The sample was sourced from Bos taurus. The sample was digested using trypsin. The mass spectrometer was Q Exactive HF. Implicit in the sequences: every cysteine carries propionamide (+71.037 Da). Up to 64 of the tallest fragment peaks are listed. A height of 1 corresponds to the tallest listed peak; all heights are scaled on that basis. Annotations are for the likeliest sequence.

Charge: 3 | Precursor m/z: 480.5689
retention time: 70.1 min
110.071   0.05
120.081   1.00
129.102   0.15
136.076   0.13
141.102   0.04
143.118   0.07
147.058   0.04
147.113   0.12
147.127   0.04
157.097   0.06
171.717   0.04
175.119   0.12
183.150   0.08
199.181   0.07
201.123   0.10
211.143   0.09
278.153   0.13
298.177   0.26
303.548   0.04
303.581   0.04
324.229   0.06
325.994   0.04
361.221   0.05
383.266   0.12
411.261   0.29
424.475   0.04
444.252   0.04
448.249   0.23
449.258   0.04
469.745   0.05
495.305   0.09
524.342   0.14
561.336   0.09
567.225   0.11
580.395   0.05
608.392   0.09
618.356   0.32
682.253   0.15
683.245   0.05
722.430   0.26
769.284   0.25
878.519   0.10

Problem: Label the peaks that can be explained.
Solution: 120.081 is immonium F | 411.261 is b4 | 298.177 is b3 | 769.284 is y6 | 682.253 is y5 | 129.102 is y1-18 | 524.342 is b5 | 278.153 is y2 | 383.266 is a4 | 147.113 is y1 | 567.225 is y4 | 211.143 is PL internal | 183.150 is PL-28 internal | 157.097 is a2 | 324.229 is PLI internal

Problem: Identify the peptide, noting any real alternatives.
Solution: SPLIIFSDCDMK (confidence 0.99)